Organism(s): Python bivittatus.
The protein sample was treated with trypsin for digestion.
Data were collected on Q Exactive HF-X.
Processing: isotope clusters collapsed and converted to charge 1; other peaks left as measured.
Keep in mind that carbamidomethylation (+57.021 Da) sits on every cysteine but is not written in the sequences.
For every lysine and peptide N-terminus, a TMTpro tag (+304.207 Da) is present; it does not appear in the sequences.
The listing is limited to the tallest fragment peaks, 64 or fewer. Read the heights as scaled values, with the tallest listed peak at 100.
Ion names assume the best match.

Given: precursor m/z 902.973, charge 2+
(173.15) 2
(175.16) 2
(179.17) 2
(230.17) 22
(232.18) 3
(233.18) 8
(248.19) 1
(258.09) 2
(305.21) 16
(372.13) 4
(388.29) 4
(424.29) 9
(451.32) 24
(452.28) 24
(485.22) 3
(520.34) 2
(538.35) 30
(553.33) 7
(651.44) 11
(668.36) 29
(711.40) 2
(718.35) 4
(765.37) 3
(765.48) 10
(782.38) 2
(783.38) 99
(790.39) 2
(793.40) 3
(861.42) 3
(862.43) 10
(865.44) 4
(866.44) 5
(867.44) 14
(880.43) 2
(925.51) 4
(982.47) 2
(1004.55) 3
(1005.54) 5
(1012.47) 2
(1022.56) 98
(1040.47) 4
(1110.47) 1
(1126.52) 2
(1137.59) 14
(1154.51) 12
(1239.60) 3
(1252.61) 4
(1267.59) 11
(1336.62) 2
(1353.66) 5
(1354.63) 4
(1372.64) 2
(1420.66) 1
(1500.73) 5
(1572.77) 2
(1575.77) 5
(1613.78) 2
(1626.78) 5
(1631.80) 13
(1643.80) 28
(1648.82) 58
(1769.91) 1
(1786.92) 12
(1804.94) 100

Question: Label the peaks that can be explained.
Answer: y1 +K = 451.32 | y2 +S = 538.35 | y3 +L = 651.44 | y4 +N = 765.48 | y5 +C = 925.51 | y6 +P = 1022.56 | y7 +D = 1137.59 | y8 +D = 1252.61 | y9 +T = 1353.66 | b1 +F = 452.28 | b2 +T = 553.33 | b3 +D = 668.36 | b4 +D = 783.38 | b5 +P = 880.43 | b6 +C = 1040.47 | b7 +N = 1154.51 | b8 +L = 1267.59 | b9 +S = 1354.63 | y2-H2O = 520.34 | y6-H2O = 1004.55 | y6-NH3 = 1005.54 | b4-H2O = 765.37 | b5-H2O = 862.43 | b9-H2O = 1336.62 | a1 = 424.29 | a6 = 1012.47 | a7 = 1126.52 | a8 = 1239.60 | precursor = 1804.94 | int PC = 258.09 | int PCN = 372.13 | int PCNL = 485.22 | tag ion = 305.21

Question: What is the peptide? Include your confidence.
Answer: FTDDPCNLSK
Probability correct: 99%

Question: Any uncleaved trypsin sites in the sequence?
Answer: The peptide contains none.